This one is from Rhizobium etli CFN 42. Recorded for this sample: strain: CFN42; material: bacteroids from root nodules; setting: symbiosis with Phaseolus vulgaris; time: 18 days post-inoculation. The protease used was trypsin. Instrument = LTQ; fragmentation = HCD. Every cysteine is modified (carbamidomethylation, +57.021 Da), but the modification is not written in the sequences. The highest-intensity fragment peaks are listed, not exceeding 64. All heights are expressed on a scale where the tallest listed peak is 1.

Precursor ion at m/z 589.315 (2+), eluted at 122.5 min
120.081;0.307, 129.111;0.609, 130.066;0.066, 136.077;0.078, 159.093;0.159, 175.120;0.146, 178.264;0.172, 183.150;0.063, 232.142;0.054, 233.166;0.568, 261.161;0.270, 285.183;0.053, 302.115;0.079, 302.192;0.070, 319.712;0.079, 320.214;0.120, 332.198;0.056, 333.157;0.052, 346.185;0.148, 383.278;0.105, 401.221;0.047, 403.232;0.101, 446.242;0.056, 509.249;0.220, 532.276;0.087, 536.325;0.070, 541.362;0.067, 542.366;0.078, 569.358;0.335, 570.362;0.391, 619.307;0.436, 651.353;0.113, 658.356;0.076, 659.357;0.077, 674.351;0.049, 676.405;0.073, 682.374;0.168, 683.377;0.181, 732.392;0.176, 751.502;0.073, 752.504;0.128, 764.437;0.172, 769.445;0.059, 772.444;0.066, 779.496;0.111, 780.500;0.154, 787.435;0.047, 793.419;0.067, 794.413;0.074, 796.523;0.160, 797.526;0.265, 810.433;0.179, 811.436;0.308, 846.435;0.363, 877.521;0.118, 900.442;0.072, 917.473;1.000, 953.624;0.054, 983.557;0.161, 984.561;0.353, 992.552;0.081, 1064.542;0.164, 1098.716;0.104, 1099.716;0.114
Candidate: LFANLSELRD - 99%
Calculated monoisotopic mass: 1176.6139 Da; Share of listed intensity explained: 35%; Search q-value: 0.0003; Organism: Rhizobium etli; Stretches of unproven order: L8-D10
Identified fragments: y3 (403.23); y4 (532.28); y5 (619.31); y6 (732.39); y7 (846.44); y8 (917.47); y9 (1064.54); b2 (261.16); b3 (332.20); b4 (446.24); y8-NH3 (900.44); a2 (233.17); int FAN (333.16); immonium F (120.08)